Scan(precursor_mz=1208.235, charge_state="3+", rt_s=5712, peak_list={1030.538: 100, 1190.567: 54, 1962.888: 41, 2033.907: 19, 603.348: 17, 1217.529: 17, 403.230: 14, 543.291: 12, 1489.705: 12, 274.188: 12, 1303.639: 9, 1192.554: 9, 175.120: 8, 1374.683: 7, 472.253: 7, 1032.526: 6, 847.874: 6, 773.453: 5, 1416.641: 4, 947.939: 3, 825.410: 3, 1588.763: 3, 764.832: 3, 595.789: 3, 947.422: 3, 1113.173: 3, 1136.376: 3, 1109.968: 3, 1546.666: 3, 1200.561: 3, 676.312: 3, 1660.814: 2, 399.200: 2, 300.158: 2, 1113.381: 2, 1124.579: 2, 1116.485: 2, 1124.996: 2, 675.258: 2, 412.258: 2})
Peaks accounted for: 175.120 y1, 274.188 y2, 300.158 internal TPT, 403.230 y3, 472.253 b4, 543.291 b5, 595.789 y10++, 603.348 y5, 675.258 internal PANC[+57.0215]MT, 676.312 internal PTMFAQ, 764.832 b14-H2O++, 773.453 y7, 825.410 b8, 1030.538 y9, 1116.485 b10, 1124.996 b21++, 1190.567 y10, 1217.529 b11, 1303.639 y11, 1374.683 y12, 1416.641 b26-H2O++, 1489.705 y13, 1546.666 b14, 1588.763 y14
Likeliest peptide: RLSDAPANC[+57.0215]MTPTMFAQAAVDALC[+57.0215]PC[+57.0215]GITVEVR [99%]
Elemental formula: C151H248N44O49S5
Matched intensity: 74%
Cleavages seen: 17 of 32
Source protein: Cytosol aminopeptidase (S-Lap7, Q500X4)
Protein positions: 208-240
Species: Drosophila melanogaster
Neutral mass: 3621.683 Da
Order taken from the database: R1-D4, P6-N8, C9-M10, P12-M14, F15-A19, P25-C26, G27-I28, T29-V30

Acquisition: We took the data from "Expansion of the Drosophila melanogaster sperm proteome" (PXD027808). The sample was sourced from Drosophila melanogaster. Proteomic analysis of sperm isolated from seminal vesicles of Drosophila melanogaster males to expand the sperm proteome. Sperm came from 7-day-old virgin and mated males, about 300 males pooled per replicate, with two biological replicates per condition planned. Conditions of this sample: strain: w1118; material: sperm from seminal vesicles; time: 7 days old; medium: cornmeal medium. Peptides were generated by digestion with trypsin. Instrument of acquisition: Q Exactive.